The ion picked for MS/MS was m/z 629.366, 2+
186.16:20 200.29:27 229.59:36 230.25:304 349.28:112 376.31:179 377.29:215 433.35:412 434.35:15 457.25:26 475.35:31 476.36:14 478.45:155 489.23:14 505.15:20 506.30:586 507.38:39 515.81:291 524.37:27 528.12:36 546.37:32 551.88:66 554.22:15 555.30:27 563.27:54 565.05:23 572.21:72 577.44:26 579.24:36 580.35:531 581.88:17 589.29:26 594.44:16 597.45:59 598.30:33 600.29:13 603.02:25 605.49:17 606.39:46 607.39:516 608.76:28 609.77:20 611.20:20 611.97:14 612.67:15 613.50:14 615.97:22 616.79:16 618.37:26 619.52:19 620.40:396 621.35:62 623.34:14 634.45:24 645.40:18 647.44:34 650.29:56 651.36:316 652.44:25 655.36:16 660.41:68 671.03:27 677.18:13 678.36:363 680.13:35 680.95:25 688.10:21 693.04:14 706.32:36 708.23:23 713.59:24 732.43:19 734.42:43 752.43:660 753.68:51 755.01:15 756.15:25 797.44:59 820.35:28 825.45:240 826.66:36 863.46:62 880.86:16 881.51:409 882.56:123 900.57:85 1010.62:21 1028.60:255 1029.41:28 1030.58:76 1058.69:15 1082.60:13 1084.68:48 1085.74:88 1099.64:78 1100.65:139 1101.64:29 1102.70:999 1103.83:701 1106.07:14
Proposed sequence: [+229.1629]-FETAFGK[+229.1629] (prob. 99%)
Mods: a TMT 6/10/11-plex tag on the N-terminus and a TMT 6/10/11-plex tag on K7
Monoisotopic mass: 1256.7171 Da
Matched intensity: 52%
Bond coverage: 6 of 6
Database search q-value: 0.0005
Source protein: Beta-alanine synthase (PAPYR_7641, A0ABQ8UCJ0)
Taxon: Paratrimastix pyriformis
Precursor neutral mass: 1256.717 Da
Cleavage: one end was not made by the enzyme
Residues the ladder does not order: none
Interpreted peaks: 349.28 is a1, 376.31 is y1, 377.29 is b1, 433.35 is y2, 434.35 is y2 isotope, 478.45 is a2, 506.30 is b2, 507.38 is b2 isotope, 580.35 is y3, 589.29 is b3-H2O, 607.39 is b3, 620.40 is p-H2O++, 634.45 is y4-NH3, 651.36 is y4, 652.44 is y4 isotope, 660.41 is b4-H2O, 678.36 is b4, 734.42 is y5-H2O, 752.43 is y5, 797.44 is a5, 825.45 is b5, 863.46 is y6-H2O, 881.51 is y6

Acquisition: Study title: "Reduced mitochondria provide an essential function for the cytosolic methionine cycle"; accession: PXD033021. The sample comes from Paratrimastix pyriformis. The sample: material: cells; tmt channels: differential centrifugation subcellular fractions (LOPIT). Proteolysis was carried out with trypsin. The instrument was Orbitrap Fusion, and the fragmentation method was CID. Expect fragment mass errors of up to 0.5 m/z.